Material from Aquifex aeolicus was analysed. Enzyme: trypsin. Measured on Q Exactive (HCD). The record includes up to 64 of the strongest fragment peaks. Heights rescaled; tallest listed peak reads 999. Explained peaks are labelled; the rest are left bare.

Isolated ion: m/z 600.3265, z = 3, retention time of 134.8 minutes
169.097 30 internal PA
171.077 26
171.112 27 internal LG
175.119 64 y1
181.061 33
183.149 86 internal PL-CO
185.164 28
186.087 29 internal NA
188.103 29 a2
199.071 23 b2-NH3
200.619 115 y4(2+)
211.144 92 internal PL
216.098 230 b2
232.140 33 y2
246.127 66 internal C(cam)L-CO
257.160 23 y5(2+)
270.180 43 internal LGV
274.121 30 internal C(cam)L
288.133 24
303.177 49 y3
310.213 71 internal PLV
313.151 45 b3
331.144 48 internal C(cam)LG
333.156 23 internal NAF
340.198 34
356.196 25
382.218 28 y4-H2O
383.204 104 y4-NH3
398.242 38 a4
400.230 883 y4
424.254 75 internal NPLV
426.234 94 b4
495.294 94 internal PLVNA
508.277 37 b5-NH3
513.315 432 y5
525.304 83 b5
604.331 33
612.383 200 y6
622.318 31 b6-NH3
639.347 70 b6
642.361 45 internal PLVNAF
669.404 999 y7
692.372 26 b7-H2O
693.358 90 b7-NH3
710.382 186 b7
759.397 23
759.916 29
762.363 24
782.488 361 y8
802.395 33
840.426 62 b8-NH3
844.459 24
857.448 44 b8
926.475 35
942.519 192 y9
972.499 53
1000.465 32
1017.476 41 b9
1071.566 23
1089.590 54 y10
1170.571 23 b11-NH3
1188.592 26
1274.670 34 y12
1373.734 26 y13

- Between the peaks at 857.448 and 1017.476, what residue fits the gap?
  For a gap of 160.028, the match is cysteine (C) with carbamidomethylation, with residue mass 160.031.

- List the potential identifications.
  TNPLVNAFC(cam)LGVIPAGR
How sure: 98%

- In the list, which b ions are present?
  b2, b3, b4, b5, b6, b7, b8 and b9.